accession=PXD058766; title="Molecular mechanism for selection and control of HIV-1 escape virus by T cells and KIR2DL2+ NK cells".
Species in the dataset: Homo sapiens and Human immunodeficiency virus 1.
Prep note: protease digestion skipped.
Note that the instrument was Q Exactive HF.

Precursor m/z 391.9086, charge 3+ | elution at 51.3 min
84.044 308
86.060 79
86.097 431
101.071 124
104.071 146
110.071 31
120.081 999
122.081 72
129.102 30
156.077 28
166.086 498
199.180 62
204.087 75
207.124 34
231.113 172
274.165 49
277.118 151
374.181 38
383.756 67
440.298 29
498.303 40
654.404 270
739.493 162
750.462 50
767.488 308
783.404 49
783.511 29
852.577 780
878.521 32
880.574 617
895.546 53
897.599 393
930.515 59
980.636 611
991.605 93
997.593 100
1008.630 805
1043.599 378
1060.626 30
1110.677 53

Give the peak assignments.
m/z 166.086: y1
m/z 1060.626: y8
m/z 498.303: b4
m/z 654.404: b5
m/z 767.488: b6
m/z 880.574: b7
m/z 1008.630: b8
m/z 277.118: y2-NH3
m/z 930.515: y7-NH3
m/z 1043.599: y8-NH3
m/z 750.462: b6-NH3
m/z 991.605: b8-NH3
m/z 199.180: a2
m/z 739.493: a6
m/z 852.577: a7
m/z 980.636: a8
m/z 84.044: Imm-Q-NH3
m/z 86.097: Imm-L/I
m/z 101.071: Imm-Q
m/z 120.081: Imm-F

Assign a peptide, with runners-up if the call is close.
IIRDRLIQF (confidence 0.99)

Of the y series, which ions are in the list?
y1 and y8.